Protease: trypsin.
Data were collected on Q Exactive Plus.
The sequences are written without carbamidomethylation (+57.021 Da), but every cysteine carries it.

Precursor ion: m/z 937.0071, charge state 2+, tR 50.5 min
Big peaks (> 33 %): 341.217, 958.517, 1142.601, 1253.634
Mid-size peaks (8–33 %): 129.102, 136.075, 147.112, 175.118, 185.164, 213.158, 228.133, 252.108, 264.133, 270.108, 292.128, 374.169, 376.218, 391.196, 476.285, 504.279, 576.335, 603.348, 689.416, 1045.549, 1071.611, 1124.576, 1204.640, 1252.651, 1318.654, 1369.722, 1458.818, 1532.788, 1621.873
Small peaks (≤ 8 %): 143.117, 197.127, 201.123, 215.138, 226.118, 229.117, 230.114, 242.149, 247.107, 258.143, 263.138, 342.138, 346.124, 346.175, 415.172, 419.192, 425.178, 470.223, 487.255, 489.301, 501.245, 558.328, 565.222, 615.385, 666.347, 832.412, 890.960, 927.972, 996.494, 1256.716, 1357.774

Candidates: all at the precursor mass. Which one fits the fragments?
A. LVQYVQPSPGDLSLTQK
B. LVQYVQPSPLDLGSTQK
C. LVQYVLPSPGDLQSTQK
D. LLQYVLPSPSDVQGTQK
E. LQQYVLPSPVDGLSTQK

Choose A, LVQYVQPSPGDLSLTQK. The b and y ions that match come to 14 for A, 11 for B, 9 for C, 2 for D and 4 for E.

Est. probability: 0.99
Interpreted peaks: y1-H2O 129.10 | imm. Y 136.08 | y1 147.11 | a2 185.16 | internal LT-H2O 197.13 | internal LS 201.12 | b2 213.16 | internal LT 215.14 | internal QP 226.12 | internal VQ 228.13 | internal DL 229.12 | internal TQ 230.11 | y2-NH3 258.14 | internal YV 263.14 | internal QY-CO 264.13 | internal PGD 270.11 | internal QY 292.13 | b3 341.22 | y3 376.22 | internal VQY 391.20 | internal PGDLS 470.22 | a4 476.29 | b4-NH3 487.26 | y4 489.30 | b4 504.28 | y5-H2O 558.33 | y5 576.34 | b5 603.35 | y6 689.42 | y9 958.52 | y10 1045.55 | y11 1142.60 | y12-H2O 1252.65 | y12-NH3 1253.63 | y13 1369.72 | y14 1532.79